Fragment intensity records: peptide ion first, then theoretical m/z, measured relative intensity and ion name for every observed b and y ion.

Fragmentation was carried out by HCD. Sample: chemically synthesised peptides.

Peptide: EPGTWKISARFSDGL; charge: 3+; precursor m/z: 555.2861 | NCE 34
132.102	100	y1
189.123	38	y2
227.103	7	b2
547.304	8	y10^2
640.343	8	y11^2
694.352	14	y6
719.378	11	y13^2
765.389	17	y7
766.878	3	b14^2
767.904	3	y14^2
852.421	70	y8
965.505	31	y9
1093.600	7	y10

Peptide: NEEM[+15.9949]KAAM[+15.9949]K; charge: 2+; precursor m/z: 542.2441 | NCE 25
147.113	55	y1
244.093	94	b2
294.148	31	y2
356.180	5	y6^2
365.185	29	y3
373.135	29	b3
420.701	60	y7^2
436.222	39	y4
469.191	23	b8^2
485.223	57	y8^2
520.171	15	b4
564.317	24	y5
648.266	8	b5
711.353	45	y6
719.303	15	b6
790.340	25	b7
840.395	100	y7
937.375	26	b8

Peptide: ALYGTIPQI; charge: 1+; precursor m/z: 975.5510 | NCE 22
260.160	1	y2
348.192	1	b3
357.213	100	y3
405.213	1	b4
470.297	5	y4
506.261	13	b5
571.345	1	y5
619.345	38	b6
628.366	2	y6
716.398	1	b7
791.430	4	y7
844.456	2	b8

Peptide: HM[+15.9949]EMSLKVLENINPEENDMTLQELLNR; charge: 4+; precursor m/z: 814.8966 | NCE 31
175.119	63	y1
289.162	48	y2
402.246	51	y3
486.736	12	b8^2
515.330	52	y4
543.278	15	b9^2
607.799	19	b10^2
644.373	82	y5
664.820	20	b11^2
721.363	21	b12^2
745.301	24	b6
772.431	100	y6
778.384	43	b13^2
885.515	53	y7
972.464	13	b8
986.563	60	y8
1070.488	12	b18^2
1117.603	20	y9
1214.591	9	b10
1232.630	12	y10
1346.673	14	y11
1555.761	10	b13

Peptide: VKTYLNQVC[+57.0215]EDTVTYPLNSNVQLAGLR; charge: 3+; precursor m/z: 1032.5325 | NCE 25
175.119	5	y1
228.171	4	b2
288.203	2	y2
345.224	11	y3
416.262	11	y4
529.346	7	y5
605.366	2	b5
641.367	59	y12^2
657.404	11	y6
675.822	2	b11^2
719.409	2	b6
722.899	22	y13^2
726.345	6	b12^2
756.473	4	y7
773.423	2	y14^2
775.880	2	b13^2
826.403	9	b14^2
847.467	5	b7
870.516	6	y8
907.935	5	b15^2
946.536	7	b8
957.548	15	y9
1071.591	19	y10
1106.566	1	b9
1184.675	10	y11
1235.609	2	b10
1281.727	100	y12
1350.636	3	b11
1444.791	10	y13
1451.683	2	b12
1545.838	10	y14
1550.752	6	b13
1651.800	6	b14
1814.863	6	b15

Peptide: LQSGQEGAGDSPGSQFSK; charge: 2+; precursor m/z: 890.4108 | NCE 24
147.113	12	y1
234.145	31	y2
242.150	100	b2
329.182	28	b3
381.213	38	y3
386.203	11	b4
509.272	16	y4
514.262	23	b5
596.304	8	y5
633.784	2	y13^2
643.305	43	b6
653.325	10	y6
697.813	5	y14^2
700.326	10	b7
726.323	6	y15^2
750.378	99	y7
769.840	56	y16^2
771.363	27	b8
828.385	7	b9
833.869	13	y17^2
837.410	68	y8
943.412	25	b10
952.437	17	y9
1009.458	81	y10
1030.444	26	b11
1080.496	24	y11
1137.517	83	y12
1266.560	48	y13
1271.550	5	b14
1394.618	6	y14
1399.608	4	b15
1451.640	21	y15
1538.672	59	y16
1546.677	5	b16
1633.709	3	b17

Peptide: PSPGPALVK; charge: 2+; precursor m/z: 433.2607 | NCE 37
147.113	84	y1
185.092	82	b2
246.181	28	y2
341.218	63	y7^2
359.265	20	y3
527.355	28	y5
584.377	44	y6
681.429	100	y7
768.461	39	y8

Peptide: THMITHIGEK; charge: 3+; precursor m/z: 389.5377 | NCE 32
147.113	77	y1
167.092	36	y3^2
239.114	100	b2
276.155	7	y2
292.164	10	y5^2
333.177	70	y3
361.176	8	b6^2
370.154	40	b3
446.261	43	y4
483.238	29	b4
583.320	8	y5
684.367	28	y6
721.345	6	b6
797.452	6	y7